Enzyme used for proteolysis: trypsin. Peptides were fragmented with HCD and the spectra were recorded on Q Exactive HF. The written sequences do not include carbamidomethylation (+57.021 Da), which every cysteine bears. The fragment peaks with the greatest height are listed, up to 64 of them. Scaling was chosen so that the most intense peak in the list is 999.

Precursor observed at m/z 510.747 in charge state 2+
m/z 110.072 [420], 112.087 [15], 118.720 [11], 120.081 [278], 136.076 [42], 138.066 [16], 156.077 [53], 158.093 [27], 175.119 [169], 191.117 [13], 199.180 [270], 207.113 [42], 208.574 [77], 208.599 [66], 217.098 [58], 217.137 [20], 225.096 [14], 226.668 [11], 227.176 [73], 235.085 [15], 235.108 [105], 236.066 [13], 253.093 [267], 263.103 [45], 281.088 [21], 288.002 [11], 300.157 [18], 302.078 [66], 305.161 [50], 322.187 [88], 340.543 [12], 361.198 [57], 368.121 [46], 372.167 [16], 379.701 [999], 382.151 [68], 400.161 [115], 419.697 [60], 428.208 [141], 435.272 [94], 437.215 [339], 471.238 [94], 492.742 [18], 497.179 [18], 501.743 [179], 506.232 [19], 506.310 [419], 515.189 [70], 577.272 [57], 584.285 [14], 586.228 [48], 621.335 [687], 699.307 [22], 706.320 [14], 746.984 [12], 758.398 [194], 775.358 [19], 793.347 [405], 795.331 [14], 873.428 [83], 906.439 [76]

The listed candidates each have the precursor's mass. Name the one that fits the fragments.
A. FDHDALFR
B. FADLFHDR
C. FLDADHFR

The peptide is FDHDALFR (A).

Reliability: very high, 99%
Fragment matches:
y6++: 379.701
y5: 621.335
imm H: 110.072
y4: 506.310
y7++: 437.215
imm F: 120.081
DH internal: 253.093
y6: 758.398
prec-H2O++: 501.743
y1: 175.119
y7-H2O++: 428.208
b3: 400.161
a2: 235.108
y3: 435.272
y2: 322.187
y7: 873.428
b4: 515.189
b3-H2O: 382.151
y2-NH3: 305.161
b5: 586.228
DHD internal: 368.121
b2: 263.103
y1-NH3: 158.093
b6: 699.307
b4-H2O: 497.179
DAL internal: 300.157
a3: 372.167
imm R-NH3: 112.087